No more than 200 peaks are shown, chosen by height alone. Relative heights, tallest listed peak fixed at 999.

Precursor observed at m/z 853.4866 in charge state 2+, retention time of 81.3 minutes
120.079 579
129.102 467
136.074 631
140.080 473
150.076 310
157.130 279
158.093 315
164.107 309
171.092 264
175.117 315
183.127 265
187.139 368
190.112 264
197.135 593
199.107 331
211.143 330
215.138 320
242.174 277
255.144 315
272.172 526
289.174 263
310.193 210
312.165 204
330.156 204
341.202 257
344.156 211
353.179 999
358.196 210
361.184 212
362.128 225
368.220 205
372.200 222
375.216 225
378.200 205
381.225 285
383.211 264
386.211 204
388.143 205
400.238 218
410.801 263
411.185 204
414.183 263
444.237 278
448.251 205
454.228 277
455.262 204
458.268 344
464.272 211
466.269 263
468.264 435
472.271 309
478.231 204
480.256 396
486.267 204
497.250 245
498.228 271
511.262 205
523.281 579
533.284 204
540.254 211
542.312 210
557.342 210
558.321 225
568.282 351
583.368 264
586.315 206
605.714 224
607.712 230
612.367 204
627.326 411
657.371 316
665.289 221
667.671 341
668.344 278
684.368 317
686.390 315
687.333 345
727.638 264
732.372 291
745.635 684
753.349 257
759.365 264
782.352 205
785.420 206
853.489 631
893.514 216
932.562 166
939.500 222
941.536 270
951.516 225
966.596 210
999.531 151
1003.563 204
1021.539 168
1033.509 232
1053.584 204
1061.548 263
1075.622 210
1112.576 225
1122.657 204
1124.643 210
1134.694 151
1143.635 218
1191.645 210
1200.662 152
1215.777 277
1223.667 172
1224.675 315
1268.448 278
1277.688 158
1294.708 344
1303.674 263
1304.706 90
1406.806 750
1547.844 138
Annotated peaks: 175.117 y1 +R, 272.172 y2 +P, 557.342 y5 +ATL, 686.390 y6 +E, 941.536 y8 +RV, 353.179 b3 +[-17.0265]-QIQ, 466.269 b4 +L, 523.281 b5 +G, 158.093 y1-NH3, 255.144 y2-NH3, 1053.584 y9-NH3, 1223.667 y11-NH3, 448.251 b4-H2O, 1003.563 b9-NH3, 1303.674 b12-H2O
Proposed peptide: [-17.0265]-QIQLGIERVEATLPR - confident
Chemical formula: C75H128N22O23
Precursor error: +3.7 ppm
Explained intensity: 16%
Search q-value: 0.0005
Protein match: Fumarate hydratase class II (fumC, Q8NRN8)
Organism: Corynebacterium glutamicum
Order taken from the database: Q1-Q3, I6-E7, R8-V9, A11-L13

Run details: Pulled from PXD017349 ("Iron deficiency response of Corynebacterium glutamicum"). The sample material stems from Corynebacterium glutamicum ATCC 13032. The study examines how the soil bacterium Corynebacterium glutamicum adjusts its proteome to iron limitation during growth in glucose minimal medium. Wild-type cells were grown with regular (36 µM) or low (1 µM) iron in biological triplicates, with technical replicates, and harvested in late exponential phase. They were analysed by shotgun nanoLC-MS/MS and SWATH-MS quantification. Enzyme: trypsin. Acquisition was done on TripleTOF 6600.